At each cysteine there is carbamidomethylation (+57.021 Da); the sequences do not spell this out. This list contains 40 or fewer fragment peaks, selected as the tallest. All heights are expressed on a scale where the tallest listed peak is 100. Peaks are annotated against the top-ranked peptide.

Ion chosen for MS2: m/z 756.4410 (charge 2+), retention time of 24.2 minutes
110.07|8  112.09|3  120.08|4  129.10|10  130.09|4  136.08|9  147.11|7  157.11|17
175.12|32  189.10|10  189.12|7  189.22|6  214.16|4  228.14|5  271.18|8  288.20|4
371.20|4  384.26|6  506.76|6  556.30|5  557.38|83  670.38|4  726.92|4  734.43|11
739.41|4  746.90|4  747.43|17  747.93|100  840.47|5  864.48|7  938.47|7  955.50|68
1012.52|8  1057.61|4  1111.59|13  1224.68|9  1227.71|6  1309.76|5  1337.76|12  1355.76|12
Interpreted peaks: y1 +R (175.12), y2 +I (288.20), y5 +GVI (557.38), y10 (1057.61), y12 +AV (1227.71), y13 +Q (1355.76), b8 (840.47), b9 +D (955.50), b10 +G (1012.52), b10++ (506.76), b11 +V (1111.59), b11++ (556.30), b12 +I (1224.68), b13 +I (1337.76), y1-H2O (157.11), y2-NH3 (271.18), y3-NH3 (384.26), b9-NH3 (938.47), a13 (1309.76), p-H2O++ (747.43), p-NH3++ (747.93), R-NH3 immonium (112.09)
Candidate: RQAVNTAVDGVIIR
Probability: 99%
PTMs: none
Chemical formula: C64H114N22O20
Calculated monoisotopic mass: 1510.8580 Da
Explained intensity: 79%
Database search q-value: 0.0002
Protein: Inter-alpha-trypsin inhibitor heavy chain H1 (ITIH1, A0A9L0S1S1)
Residues: 40-53
Taxon: Equus caballus
Neutral mass: 1510.867 Da
Order not shown by the fragments: A3-V4, N5-V8

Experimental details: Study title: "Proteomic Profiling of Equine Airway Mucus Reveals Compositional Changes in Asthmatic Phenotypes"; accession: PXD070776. Source species: Equus caballus. The study asks how the protein composition of airway mucus changes in equine asthma. Mucus was isolated from bronchoalveolar lavage fluid of healthy horses and of horses with mild to moderate or severe asthma, mostly in technical triplicate, and quantified by label-free proteomics. Alcian Blue precipitation of mucus from cell-free BALF, resolubilisation, dialysis, FASP with Lys-C/trypsin digestion, C18 StageTip desalting; nano-LC (PepMap C18, 50 cm) on Q Exactive HF, data-dependent top-15, label-free quantification. Recorded for this sample: material: airway mucus from bronchoalveolar lavage fluid; extract: Alcian Blue precipitated mucus pellet, FASP tryptic digest. Protease for the digest: trypsin. The measurements used Q Exactive HF as the mass spectrometer and HCD for fragmentation.